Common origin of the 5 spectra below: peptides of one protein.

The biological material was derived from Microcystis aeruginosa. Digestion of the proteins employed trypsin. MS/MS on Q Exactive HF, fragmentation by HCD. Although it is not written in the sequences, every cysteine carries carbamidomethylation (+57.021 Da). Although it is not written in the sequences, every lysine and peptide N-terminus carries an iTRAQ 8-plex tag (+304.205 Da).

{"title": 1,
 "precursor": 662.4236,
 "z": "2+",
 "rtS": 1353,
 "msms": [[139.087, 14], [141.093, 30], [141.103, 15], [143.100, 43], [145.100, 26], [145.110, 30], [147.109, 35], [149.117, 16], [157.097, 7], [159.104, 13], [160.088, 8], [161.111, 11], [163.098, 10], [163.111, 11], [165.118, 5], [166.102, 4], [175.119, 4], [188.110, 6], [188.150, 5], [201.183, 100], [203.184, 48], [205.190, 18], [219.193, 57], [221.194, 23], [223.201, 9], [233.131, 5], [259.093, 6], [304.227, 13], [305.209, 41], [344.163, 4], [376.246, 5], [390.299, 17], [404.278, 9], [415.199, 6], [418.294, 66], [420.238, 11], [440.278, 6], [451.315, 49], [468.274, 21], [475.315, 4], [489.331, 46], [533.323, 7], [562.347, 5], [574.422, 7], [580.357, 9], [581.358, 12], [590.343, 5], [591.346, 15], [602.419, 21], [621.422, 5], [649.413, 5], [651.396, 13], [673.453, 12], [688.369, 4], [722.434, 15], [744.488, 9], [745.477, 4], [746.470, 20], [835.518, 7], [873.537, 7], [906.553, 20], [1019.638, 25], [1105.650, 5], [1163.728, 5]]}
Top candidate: IAIAAEK, 0.99
Interpreted peaks:
* 418.29 = b1
* 451.32 = y1
* 489.33 = b2
* 305.21 = intact tag
* 602.42 = b3
* 906.55 = y6
* 390.30 = a1
* 722.43 = y4
* 651.40 = y3
* 673.45 = b4
* 580.36 = y2
* 744.49 = b5
* 873.54 = b6
* 835.52 = y5
* 574.42 = a3
* 562.35 = y2-18

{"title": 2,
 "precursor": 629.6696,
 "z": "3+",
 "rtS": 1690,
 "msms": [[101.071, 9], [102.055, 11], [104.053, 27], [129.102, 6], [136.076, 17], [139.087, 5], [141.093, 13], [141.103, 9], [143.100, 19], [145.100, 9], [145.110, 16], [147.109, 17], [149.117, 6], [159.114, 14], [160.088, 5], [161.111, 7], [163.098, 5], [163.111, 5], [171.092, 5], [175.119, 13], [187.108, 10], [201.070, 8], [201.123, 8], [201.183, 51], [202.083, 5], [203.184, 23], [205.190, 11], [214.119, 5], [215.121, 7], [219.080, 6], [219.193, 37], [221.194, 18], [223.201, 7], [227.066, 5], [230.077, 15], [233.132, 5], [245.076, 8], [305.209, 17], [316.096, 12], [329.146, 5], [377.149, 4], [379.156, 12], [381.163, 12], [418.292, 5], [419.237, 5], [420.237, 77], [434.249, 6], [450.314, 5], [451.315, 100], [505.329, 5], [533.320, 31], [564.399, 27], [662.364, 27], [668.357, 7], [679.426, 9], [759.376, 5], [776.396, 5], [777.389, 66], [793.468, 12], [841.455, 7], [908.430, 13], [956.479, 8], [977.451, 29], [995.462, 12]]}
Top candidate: DVEEMSVNDIK, 0.99
Interpreted peaks:
* 451.32 = y1
* 420.24 = b1
* 777.39 = b4
* 977.45 = b6-18
* 564.40 = y2
* 104.05 = M immonium
* 305.21 = intact tag
* 908.43 = b5
* 793.47 = y4
* 995.46 = b6
* 102.06 = E immonium
* 679.43 = y3
* 329.15 = VND internal
* 759.38 = b4-18

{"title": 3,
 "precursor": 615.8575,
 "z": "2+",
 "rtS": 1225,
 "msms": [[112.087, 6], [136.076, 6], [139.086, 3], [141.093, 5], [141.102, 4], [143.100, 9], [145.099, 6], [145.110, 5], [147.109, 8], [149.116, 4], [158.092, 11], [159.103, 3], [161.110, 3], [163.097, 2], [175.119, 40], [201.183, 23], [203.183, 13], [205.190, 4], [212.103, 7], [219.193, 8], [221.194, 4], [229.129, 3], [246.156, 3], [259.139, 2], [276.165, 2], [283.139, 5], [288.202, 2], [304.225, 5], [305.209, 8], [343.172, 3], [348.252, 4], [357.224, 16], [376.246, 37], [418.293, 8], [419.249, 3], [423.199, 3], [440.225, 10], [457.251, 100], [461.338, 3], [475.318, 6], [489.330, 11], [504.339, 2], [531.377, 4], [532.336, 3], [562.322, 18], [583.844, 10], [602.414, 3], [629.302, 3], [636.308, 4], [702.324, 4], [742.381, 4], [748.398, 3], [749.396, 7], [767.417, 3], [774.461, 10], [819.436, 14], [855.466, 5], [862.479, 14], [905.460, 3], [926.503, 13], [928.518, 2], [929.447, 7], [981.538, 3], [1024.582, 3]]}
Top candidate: ALLGDPNAR, 0.99
Interpreted peaks:
* 457.25 = y4
* 175.12 = y1
* 376.25 = b1
* 158.09 = y1-17
* 489.33 = b2
* 774.46 = b5
* 440.23 = y4-17
* 305.21 = intact tag
* 212.10 = PN internal
* 112.09 = R-17 immonium
* 283.14 = PNA internal
* 855.47 = y8
* 742.38 = y7
* 348.25 = a1
* 246.16 = y2
* 461.34 = a2
* 602.41 = b3
* 343.17 = y3-17
* 229.13 = y4^2+
* 629.30 = y6

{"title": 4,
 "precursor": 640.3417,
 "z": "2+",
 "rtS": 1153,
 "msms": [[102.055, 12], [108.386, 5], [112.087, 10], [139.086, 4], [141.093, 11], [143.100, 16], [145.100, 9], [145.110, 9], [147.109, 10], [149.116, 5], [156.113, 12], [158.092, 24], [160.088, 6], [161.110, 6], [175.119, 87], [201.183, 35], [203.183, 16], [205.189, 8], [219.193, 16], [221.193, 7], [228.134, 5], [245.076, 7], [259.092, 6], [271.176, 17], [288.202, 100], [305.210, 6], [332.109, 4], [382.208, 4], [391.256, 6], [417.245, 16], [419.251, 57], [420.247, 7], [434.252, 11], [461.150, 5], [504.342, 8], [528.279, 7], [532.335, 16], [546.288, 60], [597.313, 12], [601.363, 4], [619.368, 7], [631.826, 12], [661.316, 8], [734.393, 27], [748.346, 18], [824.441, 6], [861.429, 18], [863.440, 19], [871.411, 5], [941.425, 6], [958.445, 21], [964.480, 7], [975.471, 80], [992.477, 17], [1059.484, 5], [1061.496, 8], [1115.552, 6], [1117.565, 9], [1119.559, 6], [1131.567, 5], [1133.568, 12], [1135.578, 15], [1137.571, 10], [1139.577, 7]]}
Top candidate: NLSDEELR, 0.99
Interpreted peaks:
* 288.20 = y2
* 175.12 = y1
* 546.29 = y4
* 419.25 = b1
* 734.39 = b4
* 158.09 = y1-17
* 863.44 = b5
* 748.35 = y6
* 861.43 = y7
* 271.18 = y2-17
* 992.48 = b6
* 417.25 = y3
* 532.34 = b2
* 102.06 = E immonium
* 631.83 = parent-17^2+
* 112.09 = R-17 immonium
* 504.34 = a2
* 661.32 = y5
* 619.37 = b3
* 528.28 = y4-18
* 245.08 = DE internal
* 305.21 = intact tag
* 259.09 = EE internal
* 391.26 = a1
* 461.15 = SDEE internal
* 332.11 = SDE internal
* 601.36 = b3-18

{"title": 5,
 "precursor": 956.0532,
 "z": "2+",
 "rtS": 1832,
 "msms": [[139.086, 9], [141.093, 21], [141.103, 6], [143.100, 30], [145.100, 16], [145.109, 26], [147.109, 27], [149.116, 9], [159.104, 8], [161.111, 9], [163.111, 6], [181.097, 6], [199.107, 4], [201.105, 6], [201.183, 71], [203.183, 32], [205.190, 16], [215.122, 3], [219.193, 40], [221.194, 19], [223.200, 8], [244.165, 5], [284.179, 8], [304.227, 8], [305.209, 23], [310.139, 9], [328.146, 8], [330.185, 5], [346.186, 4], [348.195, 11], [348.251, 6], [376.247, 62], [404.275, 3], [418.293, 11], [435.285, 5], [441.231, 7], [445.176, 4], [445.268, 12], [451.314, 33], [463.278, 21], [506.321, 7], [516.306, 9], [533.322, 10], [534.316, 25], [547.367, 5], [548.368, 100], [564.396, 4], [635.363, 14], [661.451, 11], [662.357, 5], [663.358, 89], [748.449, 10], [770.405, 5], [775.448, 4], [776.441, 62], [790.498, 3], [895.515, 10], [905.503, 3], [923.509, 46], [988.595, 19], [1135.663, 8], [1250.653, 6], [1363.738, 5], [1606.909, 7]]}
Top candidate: ASAEIFPTELPK, 0.99
Interpreted peaks:
* 548.37 = y2
* 663.36 = b4
* 776.44 = b5
* 376.25 = b1
* 923.51 = b6
* 451.31 = y1
* 534.32 = b3
* 305.21 = intact tag
* 463.28 = b2
* 988.60 = y6
* 635.36 = a4
* 445.27 = b2-18
* 661.45 = y3
* 895.52 = a6
* 748.45 = a5
* 310.14 = PTE-18 internal
* 516.31 = b3-18
* 328.15 = PTE internal
* 1135.66 = y7
* 506.32 = a3
* 441.23 = PTEL internal
* 1250.65 = b9
* 348.25 = a1
* 181.10 = PT-18 internal
* 1363.74 = b10
* 435.29 = a2
* 199.11 = PT internal
* 790.50 = y4
* 905.50 = b6-18

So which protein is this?
Protein translocase subunit SecA (secA, B0JLJ4).

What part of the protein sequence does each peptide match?
ALLGDPNAR (4-12), NLSDEELR (33-40), ASAEIFPTELPK (562-573), IAIAAEK (604-610), DVEEMSVNDIK (819-829).

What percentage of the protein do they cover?
They cover 47 of 938 residues (5%).